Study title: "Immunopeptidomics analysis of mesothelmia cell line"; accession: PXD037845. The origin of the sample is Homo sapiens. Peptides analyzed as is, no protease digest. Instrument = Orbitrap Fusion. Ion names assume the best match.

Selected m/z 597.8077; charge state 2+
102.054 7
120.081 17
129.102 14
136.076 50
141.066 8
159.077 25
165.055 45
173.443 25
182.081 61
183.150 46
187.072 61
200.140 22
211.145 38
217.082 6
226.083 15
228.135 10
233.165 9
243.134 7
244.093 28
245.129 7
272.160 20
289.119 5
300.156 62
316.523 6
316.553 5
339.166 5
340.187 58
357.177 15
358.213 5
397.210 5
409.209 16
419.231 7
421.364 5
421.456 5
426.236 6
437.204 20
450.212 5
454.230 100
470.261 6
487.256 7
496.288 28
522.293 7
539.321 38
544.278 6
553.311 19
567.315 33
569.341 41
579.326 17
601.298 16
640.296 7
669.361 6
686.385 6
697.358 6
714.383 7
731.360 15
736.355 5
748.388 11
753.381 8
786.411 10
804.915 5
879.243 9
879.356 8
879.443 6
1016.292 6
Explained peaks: 182.081 y1 +Y, 409.209 y3 +NI, 748.388 y6 +PIE, 187.072 b2 +GE, 300.156 b3 +I, 544.278 b5 +FP, 786.411 b7 +IE, 731.360 y6-NH3, 159.077 a2, 272.160 a3, 339.166 internal-IEN-H2O, 340.187 internal-PIE, 357.177 internal-IEN, 358.213 internal-IFP, 454.230 internal-PIEN, 470.261 internal-IENI, 487.256 internal-EIFP, 567.315 internal-PIENI, 102.054 immonium E, 120.081 immonium F, 136.076 immonium Y
Leading candidate: GEIFPIENIY - 0.99
Modifications: none; Molecular formula: C57H83N11O17; Error: +3.4 ppm; Intensity explained: 50%; Backbone bonds with an ion: 6 of 9; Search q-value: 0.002; Protein's organism: Homo sapiens; Order taken from the database: G1-E2, I6-E7, N8-I9